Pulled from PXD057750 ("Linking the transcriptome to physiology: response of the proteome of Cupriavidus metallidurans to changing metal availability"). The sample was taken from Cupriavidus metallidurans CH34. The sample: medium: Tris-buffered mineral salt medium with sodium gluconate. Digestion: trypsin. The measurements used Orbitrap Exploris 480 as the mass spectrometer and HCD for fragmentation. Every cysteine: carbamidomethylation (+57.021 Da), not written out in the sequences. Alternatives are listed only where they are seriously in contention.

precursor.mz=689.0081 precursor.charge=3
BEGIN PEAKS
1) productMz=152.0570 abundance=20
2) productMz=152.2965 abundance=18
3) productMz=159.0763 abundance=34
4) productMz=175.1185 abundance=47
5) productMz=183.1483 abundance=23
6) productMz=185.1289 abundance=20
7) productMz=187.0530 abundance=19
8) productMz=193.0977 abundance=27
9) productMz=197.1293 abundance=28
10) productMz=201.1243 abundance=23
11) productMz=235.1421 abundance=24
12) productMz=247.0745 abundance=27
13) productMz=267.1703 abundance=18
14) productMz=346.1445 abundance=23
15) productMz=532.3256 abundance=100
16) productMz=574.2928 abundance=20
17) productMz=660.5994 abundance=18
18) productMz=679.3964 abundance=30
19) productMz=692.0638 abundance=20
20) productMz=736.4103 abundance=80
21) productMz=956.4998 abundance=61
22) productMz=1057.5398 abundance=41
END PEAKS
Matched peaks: 175.12 -> y1, 532.33 -> y4, 679.40 -> y5, 736.41 -> y6, 956.50 -> y8, 1057.54 -> y9, 159.08 -> b2, 247.07 -> int. DM, 346.14 -> int. DMV
Call: ASDIDMVYLTGYGFPLFR [very likely]
Modifications: none
Molecular formula: C97H141N21O27S
Calculated mass: 2064.0026 Da
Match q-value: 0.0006
Source protein: Fused 3-hydroxybutyryl-CoA epimerase and delta(3)-cis-delta(2)-trans-enoyl-CoA isomerase and enoyl-CoA hydratase 3-hydroxyacyl-CoA dehydrogenase (fadB, Q1LM92)
Measured neutral mass: 2064.002 Da
Order not fixed by the main ion series: A1-S2, D3-L9, G11-Y12, P15-F17